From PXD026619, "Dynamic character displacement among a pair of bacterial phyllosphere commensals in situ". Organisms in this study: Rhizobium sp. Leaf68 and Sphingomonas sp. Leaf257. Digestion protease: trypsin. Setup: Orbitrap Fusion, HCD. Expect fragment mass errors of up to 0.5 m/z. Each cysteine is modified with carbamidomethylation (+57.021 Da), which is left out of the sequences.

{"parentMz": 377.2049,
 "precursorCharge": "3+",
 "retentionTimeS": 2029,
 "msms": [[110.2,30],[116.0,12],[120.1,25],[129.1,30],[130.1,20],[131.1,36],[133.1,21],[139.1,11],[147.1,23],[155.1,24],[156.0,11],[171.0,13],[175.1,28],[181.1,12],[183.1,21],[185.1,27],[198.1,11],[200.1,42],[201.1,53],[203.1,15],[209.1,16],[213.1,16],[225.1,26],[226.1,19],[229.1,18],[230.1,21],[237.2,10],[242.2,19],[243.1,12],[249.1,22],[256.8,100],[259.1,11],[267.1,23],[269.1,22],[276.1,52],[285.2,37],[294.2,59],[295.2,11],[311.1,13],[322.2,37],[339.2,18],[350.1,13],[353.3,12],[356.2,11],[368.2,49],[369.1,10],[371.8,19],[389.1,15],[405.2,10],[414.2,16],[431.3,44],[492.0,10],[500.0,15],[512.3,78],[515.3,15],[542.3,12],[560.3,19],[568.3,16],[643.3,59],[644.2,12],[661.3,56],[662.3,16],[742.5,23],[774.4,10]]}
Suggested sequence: IQNLTEHFK
P(correct): 99%
Lower-ranked matches: none close
Modified residues: none; Precursor error: +0.1 ppm; Intensity explained: 28%; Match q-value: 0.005; Source protein: 30S ribosomal protein S15 (rpsO, A0ABU5LQN5); Residues: 36-44; Precursor neutral mass: 1128.593 Da
Fragment assignments:
147.1: y1
294.2: y2
431.3: y3
560.3: y4
661.3: y5
774.4: y6
242.2: b2
356.2: b3
350.1: b6++
129.1: y1-H2O
276.1: y2-H2O
225.1: b2-NH3
110.2: immonium H
120.1: immonium F
662.3: y5 isotope